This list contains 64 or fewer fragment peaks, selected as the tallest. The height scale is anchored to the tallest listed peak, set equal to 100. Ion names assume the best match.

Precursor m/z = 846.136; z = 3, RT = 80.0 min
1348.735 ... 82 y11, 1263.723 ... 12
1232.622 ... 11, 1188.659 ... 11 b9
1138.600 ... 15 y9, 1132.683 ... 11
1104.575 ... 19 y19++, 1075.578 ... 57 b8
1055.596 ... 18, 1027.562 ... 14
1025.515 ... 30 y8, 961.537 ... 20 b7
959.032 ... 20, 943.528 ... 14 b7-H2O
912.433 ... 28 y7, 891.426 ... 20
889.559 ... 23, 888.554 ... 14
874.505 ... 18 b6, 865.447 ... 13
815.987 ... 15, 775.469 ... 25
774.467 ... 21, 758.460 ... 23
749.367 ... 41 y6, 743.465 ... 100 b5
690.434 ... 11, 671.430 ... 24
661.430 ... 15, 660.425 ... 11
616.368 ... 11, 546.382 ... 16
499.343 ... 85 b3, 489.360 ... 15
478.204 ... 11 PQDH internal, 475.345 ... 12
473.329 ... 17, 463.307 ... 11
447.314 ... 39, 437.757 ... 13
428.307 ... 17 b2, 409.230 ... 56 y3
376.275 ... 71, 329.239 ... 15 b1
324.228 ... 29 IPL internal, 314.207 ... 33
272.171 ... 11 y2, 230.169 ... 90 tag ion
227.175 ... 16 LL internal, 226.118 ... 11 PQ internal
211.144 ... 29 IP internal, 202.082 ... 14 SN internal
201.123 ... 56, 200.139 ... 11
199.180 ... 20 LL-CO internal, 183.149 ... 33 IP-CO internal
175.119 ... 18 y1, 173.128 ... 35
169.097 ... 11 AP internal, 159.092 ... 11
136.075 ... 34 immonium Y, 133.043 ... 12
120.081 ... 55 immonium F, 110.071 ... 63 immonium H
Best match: (tmt)-VVAPFMSNIPLLLYPQDHPR (prob. 0.99)
Bond coverage: 15 of 19 | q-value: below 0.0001 | Protein: Prosaposin (Psap, Q61207) | Protein positions: 166-185 | Species: Mus musculus | Residues the ladder does not order: P4-F5, P10-L11, P15-D17

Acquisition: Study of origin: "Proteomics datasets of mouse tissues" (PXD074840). Taxonomy: Mus musculus. Conditions of this sample: strain: C57BL/6N; sex: male and female mixed in TMT set. Digestion: trypsin. Peptides were fragmented with HCD and the spectra were recorded on Orbitrap Exploris 240.